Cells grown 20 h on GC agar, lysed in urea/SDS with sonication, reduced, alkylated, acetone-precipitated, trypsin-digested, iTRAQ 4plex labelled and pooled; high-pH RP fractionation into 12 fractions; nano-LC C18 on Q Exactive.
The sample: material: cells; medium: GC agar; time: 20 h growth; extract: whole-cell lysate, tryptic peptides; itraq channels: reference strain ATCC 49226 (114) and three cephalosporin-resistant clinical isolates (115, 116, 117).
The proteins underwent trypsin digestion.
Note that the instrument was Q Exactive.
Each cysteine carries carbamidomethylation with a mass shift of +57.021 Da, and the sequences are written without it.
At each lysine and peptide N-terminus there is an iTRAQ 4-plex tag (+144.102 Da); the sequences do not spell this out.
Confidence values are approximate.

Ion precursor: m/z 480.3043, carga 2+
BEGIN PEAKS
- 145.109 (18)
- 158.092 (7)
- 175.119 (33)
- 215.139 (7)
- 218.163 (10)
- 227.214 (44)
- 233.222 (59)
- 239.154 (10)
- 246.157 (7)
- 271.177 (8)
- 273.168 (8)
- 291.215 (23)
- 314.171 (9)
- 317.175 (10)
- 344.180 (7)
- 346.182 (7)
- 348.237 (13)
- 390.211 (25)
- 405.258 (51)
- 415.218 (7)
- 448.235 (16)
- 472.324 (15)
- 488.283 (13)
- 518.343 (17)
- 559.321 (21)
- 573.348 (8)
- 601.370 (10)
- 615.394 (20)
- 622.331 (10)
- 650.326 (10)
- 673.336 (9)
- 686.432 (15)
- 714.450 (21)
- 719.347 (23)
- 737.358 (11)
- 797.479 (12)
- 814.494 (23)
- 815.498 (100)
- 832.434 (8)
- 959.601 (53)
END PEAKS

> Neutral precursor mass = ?
958.594 Da; that is (m/z − 1.00728) times 2.

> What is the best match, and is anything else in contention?
TLEALIR (0.99)

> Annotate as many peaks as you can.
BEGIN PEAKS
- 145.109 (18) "intact tag"
- 158.092 (7) "y1-NH3"
- 175.119 (33) "y1"
- 215.139 (7) "?"
- 218.163 (10) "a1"
- 227.214 (44) "?"
- 233.222 (59) "?"
- 239.154 (10) "?"
- 246.157 (7) "b1"
- 271.177 (8) "y2-NH3"
- 273.168 (8) "?"
- 291.215 (23) "?"
- 314.171 (9) "?"
- 317.175 (10) "?"
- 344.180 (7) "?"
- 346.182 (7) "?"
- 348.237 (13) "?"
- 390.211 (25) "?"
- 405.258 (51) "?"
- 415.218 (7) "?"
- 448.235 (16) "?"
- 472.324 (15) "y4"
- 488.283 (13) "b3"
- 518.343 (17) "?"
- 559.321 (21) "b4"
- 573.348 (8) "?"
- 601.370 (10) "y5"
- 615.394 (20) "?"
- 622.331 (10) "?"
- 650.326 (10) "?"
- 673.336 (9) "?"
- 686.432 (15) "?"
- 714.450 (21) "y6"
- 719.347 (23) "?"
- 737.358 (11) "?"
- 797.479 (12) "?"
- 814.494 (23) "?"
- 815.498 (100) "?"
- 832.434 (8) "?"
- 959.601 (53) "precursor"
END PEAKS

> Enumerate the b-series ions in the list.
b1, b3 and b4.

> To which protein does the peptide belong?
DNA polymerase III subunit alpha (dnaE, A0A1D3FV09), residues 871 to 877; the same sequence is also encoded elsewhere (other genes: 1).